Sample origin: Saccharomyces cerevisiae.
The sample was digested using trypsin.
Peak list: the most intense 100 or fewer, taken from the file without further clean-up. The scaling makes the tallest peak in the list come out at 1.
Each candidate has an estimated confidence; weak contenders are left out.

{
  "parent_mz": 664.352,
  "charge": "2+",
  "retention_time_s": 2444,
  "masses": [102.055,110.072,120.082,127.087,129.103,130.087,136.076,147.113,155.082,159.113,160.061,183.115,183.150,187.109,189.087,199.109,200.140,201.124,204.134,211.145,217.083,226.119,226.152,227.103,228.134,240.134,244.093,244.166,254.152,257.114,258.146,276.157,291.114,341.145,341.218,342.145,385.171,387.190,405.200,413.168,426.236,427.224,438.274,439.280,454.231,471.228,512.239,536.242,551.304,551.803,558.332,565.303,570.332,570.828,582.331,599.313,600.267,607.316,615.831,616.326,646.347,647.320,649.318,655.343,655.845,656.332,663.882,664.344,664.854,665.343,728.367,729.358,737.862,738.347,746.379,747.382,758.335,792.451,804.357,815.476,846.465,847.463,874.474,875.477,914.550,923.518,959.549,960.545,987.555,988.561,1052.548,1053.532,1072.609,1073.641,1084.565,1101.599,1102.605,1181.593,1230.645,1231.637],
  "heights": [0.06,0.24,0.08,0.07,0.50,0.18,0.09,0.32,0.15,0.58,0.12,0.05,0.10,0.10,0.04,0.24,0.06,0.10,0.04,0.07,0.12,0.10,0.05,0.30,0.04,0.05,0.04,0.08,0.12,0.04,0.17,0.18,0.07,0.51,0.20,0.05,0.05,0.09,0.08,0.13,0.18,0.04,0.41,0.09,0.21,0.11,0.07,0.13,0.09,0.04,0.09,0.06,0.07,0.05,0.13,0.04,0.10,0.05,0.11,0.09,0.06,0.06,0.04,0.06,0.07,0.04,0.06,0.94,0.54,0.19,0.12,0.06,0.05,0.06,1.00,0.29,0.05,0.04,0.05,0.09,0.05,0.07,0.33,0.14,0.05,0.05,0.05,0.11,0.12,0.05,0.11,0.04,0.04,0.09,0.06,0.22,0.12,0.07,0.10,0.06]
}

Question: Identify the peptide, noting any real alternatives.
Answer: PENLKPLMEEK [0.99]

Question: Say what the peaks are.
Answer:
* 102.055 = imm(E)
* 129.103 = y1-H2O
* 130.087 = y1-NH3
* 147.113 = y1
* 183.150 = internal-PL-CO
* 199.109 = a2
* 200.140 = internal-NL-CO
* 211.145 = internal-PL
* 227.103 = b2
* 228.134 = internal-NL
* 244.093 = internal-EN
* 258.146 = y2-H2O
* 276.157 = y2
* 341.145 = b3
* 387.190 = y3-H2O
* 405.200 = y3
* 426.236 = a4
* 454.231 = b4
* 471.228 = internal-PLME
* 536.242 = y4
* 551.304 = y9^2
* 551.803 = y9^2 iso1
* 565.303 = b5-NH3
* 582.331 = b5
* 607.316 = y10-NH3^2
* 615.831 = y10^2
* 649.318 = y5
* 655.343 = parent-H2O^2
* 655.845 = parent-NH3^2
* 728.367 = y6-H2O
* 729.358 = y6-NH3
* 746.379 = y6
* 747.382 = y6 iso1
* 874.474 = y7
* 875.477 = y7 iso1
* 987.555 = y8
* 988.561 = y8 iso1
* 1052.548 = b9
* 1084.565 = y9-NH3
* 1101.599 = y9
* 1102.605 = y9 iso1
* 1181.593 = b10
* 1230.645 = y10

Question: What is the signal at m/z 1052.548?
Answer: Ion: b9. m/z: 1052.548. Corresponds to the first 9 residues (PENLKPLME), charge 1+.